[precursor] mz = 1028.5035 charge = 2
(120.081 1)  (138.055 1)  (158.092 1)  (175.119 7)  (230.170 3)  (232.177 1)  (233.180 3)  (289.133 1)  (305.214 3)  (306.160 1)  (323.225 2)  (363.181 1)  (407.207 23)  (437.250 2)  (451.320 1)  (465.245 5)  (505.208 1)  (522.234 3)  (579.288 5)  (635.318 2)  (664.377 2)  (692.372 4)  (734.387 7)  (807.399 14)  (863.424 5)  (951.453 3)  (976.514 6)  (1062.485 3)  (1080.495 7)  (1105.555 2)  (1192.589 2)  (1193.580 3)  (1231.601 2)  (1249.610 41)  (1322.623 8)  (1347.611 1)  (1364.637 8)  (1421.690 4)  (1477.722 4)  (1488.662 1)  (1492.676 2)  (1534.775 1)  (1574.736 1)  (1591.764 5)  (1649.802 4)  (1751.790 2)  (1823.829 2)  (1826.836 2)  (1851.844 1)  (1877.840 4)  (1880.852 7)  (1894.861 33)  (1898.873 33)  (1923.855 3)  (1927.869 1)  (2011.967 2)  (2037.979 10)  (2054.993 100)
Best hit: [TMTpro]-C[Carbamidomethyl]NLDGSELEVIDTMR - 99%
Bonds covered: 14 of 14 | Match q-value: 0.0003 | Organism: Rattus norvegicus | Residues whose order the peaks leave open: none
Assignments: 158.092 [y(1)-NH3], 175.119 [y(1)], 289.133 [y(2)-NH3], 305.214 [whole tag], 306.160 [y(2)], 407.207 [y(3)], 437.250 [a(1)], 465.245 [b(1)], 505.208 [y(4)-NH3], 522.234 [y(4)], 579.288 [b(2)], 635.318 [y(5)], 664.377 [a(3)], 692.372 [b(3)], 734.387 [y(6)], 807.399 [b(4)], 863.424 [y(7)], 951.453 [b(6)], 976.514 [y(8)], 1062.485 [b(7)-H2O], 1080.495 [b(7)], 1105.555 [y(9)], 1192.589 [y(10)], 1193.580 [b(8)], 1231.601 [y(11)-H2O], 1249.610 [y(11)], 1322.623 [b(9)], 1347.611 [y(12)-NH3], 1364.637 [y(12)], 1421.690 [b(10)], 1477.722 [y(13)], 1534.775 [b(11)], 1574.736 [y(14)-NH3], 1591.764 [y(14)], 1649.802 [b(12)]

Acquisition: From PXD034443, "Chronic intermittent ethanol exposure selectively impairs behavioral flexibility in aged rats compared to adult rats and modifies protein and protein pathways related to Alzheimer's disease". Taxon: Rattus norvegicus. Sample conditions: material: hippocampus; time: aged (70 weeks old at start); tmt mix: ethanol gavage and water gavage rats; fraction: 13. Enzyme used for proteolysis: trypsin. The spectra were recorded on Q Exactive HF.